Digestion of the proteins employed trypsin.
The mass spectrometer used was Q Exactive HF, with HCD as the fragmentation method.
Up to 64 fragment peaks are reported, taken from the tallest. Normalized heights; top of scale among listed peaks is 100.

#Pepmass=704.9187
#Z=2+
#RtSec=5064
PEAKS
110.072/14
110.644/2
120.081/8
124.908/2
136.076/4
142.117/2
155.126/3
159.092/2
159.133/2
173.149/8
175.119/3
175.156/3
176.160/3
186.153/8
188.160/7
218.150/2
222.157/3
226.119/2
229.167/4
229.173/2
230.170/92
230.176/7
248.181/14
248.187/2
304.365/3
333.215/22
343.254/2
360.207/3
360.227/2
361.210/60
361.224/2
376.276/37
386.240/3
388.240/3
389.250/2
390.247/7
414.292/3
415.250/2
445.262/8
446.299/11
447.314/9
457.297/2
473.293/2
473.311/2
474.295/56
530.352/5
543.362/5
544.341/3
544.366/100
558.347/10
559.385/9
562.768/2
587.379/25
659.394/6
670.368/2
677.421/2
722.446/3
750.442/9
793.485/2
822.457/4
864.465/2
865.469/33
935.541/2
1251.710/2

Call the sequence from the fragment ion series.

Since the precursor at m/z 704.9187 has charge 2+, its neutral mass is 1407.823 Da.

y-ion series, C-terminus onward, starting at 19.018 (water plus a proton):
y1 376.276: +357.258 = K(+229.16)
y2 447.314: +71.038 = A
y3 544.366: +97.052 = P
y4 659.394: +115.028 = D
y5 822.457: +163.063 = Y
y6 935.541: +113.084 = L/I
Delta mass, final y ion to intact peptide (MH+): 473.29 = a gap that may be F + P, or L/I + M, after taking off the terminal +229.16 (this step gives no order)

b ions read from the N-terminal end; the starting point is a proton (1.007):
b1 361.210: +360.203 = M with the terminal +229.16
b2 474.295: +113.085 = L/I
b3 587.379: +113.084 = L/I
b4 750.442: +163.063 = Y
b5 865.469: +115.027 = D
Step from the last b ion to MH+ less water: 525.35 = a stretch of undetermined residues

So the match is [+229.1629]-MLIYDPAK[+229.1629], and its mass works out to 1407.820 Da. The mass differences alone cannot distinguish L from I.

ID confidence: 99%
Fragment annotation: 136.08 (immonium Y); 230.17 (cleaved tag); 333.22 (a1); 361.21 (b1); 376.28 (y1); 446.30 (a2); 447.31 (y2); 474.30 (b2); 544.37 (y3); 559.39 (a3); 587.38 (b3); 659.39 (y4); 722.45 (a4); 750.44 (b4); 822.46 (y5); 865.47 (b5); 935.54 (y6)